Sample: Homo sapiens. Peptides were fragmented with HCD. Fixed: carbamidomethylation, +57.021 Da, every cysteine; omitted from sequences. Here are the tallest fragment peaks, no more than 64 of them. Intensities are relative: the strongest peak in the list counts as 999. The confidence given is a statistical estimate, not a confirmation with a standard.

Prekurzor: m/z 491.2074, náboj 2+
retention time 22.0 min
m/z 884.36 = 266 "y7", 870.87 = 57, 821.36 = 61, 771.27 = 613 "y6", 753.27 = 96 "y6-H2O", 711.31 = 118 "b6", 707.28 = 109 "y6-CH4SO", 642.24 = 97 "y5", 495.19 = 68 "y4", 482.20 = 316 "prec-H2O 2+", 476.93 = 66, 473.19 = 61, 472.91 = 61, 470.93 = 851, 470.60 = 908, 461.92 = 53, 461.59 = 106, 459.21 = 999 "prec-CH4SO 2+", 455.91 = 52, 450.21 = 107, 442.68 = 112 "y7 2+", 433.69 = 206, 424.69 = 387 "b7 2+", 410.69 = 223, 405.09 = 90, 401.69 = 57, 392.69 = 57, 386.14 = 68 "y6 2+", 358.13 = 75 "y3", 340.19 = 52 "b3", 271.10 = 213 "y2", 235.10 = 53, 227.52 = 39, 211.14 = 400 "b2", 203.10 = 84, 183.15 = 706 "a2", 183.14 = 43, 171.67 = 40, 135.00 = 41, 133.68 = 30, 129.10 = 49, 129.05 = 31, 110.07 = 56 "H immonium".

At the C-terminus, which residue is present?
Aspartate (D).

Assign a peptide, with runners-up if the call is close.
1. PIEM(+15.99)HSHD, almost certain, 99%

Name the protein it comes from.
Conserved oligomeric Golgi complex subunit 6 (COG6, Q9Y2V7), residues 296 to 303.